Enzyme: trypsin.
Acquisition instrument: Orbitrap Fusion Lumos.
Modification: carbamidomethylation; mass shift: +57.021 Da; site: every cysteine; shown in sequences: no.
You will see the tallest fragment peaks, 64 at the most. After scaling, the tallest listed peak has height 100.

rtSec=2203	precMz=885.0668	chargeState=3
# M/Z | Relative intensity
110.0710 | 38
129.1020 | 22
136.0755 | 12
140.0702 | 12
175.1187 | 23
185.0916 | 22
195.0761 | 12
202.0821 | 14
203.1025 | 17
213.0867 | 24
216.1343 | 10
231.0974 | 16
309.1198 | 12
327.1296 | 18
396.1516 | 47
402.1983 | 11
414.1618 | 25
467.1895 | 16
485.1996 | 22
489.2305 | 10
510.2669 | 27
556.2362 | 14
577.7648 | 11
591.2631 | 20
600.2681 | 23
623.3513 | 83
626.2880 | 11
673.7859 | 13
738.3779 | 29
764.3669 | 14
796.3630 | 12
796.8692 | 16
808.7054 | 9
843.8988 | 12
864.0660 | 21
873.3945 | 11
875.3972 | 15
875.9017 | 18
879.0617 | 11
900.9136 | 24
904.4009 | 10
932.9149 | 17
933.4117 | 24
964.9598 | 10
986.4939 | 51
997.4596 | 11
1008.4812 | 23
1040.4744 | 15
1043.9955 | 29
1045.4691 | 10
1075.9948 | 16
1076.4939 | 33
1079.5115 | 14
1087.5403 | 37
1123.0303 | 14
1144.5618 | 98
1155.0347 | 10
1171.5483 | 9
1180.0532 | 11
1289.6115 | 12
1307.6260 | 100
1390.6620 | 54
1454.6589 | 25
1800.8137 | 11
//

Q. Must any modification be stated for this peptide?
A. Yes, modified as follows: deamidation on N9 and oxidation on M13.

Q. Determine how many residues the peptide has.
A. It has 24 residues.

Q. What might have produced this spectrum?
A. ETNSAASKN(+0.98)SAHM(+15.99)YGTTFDISFTR
Certainty: firm, 99%

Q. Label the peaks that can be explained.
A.
immonium H	110.0710
immonium Y	136.0755
y1	175.1187
internal-NS	202.0821
a2	203.1025
b2-H2O	213.0867
internal-SK	216.1343
b2	231.0974
b3-H2O	327.1296
internal-ASKN(+0.98)	402.1983
b4-H2O	414.1618
b5-H2O	485.1996
y4	510.2669
b6-H2O	556.2362
b12-H2O 2+	591.2631
b12 2+	600.2681
y5	623.3513
b13 2+	673.7859
y6	738.3779
y13-CH4SO 2+	764.3669
y13 2+	796.3630
y13 2+ iso1	796.8692
y15 2+	875.3972
y15 2+ iso1	875.9017
precursor-H2O 3+	879.0617
y16-CH4SO 2+	900.9136
b9	904.4009
y16 2+	932.9149
y16 2+ iso1	933.4117
y8	986.4939
y18-CH4SO 2+	1008.4812
y18 2+	1040.4744
y19-CH4SO 2+	1043.9955
y19 2+	1075.9948
y19 2+ iso1	1076.4939
y9	1087.5403
y21-CH4SO 2+	1123.0303
y10	1144.5618
y21 2+	1155.0347
y11-H2O	1289.6115
y11	1307.6260
y12-CH4SO	1390.6620
y12	1454.6589
y16-CH4SO	1800.8137

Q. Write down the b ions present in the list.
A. b2, b9, b12 and b13.

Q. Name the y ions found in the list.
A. y1, y4, y5, y6, y8, y9, y10, y11, y12, y13, y15, y16, y18, y19 and y21.

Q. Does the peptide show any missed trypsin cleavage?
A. 1, C-terminal to K8.